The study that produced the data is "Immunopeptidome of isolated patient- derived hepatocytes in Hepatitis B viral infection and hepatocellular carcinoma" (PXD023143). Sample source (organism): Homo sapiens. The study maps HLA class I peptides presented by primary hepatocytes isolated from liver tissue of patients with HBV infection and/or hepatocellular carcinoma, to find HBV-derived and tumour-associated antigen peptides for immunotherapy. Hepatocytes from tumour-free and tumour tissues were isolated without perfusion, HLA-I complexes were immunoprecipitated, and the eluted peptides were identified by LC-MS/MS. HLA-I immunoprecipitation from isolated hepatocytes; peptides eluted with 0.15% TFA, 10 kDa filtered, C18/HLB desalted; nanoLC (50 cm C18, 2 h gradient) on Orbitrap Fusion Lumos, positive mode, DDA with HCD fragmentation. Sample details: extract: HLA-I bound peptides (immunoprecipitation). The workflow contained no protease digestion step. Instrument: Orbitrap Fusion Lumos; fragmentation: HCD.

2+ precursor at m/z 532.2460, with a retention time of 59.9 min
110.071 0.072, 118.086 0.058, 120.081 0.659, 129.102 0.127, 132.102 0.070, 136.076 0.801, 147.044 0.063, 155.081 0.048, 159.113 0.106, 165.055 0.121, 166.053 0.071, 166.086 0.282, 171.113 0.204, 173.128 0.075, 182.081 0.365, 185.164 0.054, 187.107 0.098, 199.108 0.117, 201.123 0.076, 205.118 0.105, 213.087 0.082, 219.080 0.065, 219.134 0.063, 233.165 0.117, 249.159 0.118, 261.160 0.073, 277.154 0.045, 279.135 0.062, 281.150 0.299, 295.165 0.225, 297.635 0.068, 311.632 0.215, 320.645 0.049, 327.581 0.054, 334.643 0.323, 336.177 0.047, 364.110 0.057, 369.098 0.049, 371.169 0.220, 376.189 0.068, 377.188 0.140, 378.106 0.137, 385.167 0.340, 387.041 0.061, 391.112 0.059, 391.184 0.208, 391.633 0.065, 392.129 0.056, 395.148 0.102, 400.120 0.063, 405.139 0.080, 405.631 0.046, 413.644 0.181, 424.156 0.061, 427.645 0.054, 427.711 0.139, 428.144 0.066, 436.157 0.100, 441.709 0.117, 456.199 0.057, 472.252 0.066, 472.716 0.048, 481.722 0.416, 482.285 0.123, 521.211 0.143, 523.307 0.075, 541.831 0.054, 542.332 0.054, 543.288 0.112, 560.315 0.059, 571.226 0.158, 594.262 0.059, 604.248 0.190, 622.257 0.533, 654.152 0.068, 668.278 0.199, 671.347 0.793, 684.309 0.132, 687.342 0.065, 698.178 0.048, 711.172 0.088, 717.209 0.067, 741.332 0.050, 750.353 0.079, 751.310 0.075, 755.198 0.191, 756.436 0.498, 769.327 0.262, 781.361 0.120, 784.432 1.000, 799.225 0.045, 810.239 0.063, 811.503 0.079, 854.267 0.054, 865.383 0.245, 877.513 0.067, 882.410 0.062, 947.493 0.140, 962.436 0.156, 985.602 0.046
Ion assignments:
  182.08 y1 +Y
  295.17 y2 +L
  750.35 y6
  865.38 y7 +D
  962.44 y8 +P
  481.72 y8 2+
  199.11 b2 +TP
  622.26 b6
  311.63 b6 2+
  769.33 b7 +F
  385.17 b7 2+
  882.41 b8 +L
  441.71 b8 2+
  277.15 y2-H2O
  472.72 y8-H2O 2+
  604.25 b6-H2O
  751.31 b7-H2O
  171.11 a2
  594.26 a6
  741.33 a7
  424.16 internal DGNH
  456.20 internal GNHF
  521.21 internal PDGNH
  668.28 internal PDGNHF
  110.07 Imm-H
  120.08 Imm-F
  136.08 Imm-Y
Matches: {"TPDGNHFLY": "secure"}
Formula: C49H66N12O15; Matched intensity: 39%; Bond coverage: 6 of 8; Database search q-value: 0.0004; Protein's organism: Homo sapiens; Neutral mass: 1062.477 Da
Looks chimeric with: RLSDAQIYV/2 at m/z 532.79, with y1 118.09, y2 281.15, b4 472.25, b5 543.29, b6 671.35, b7 784.43, b8 947.49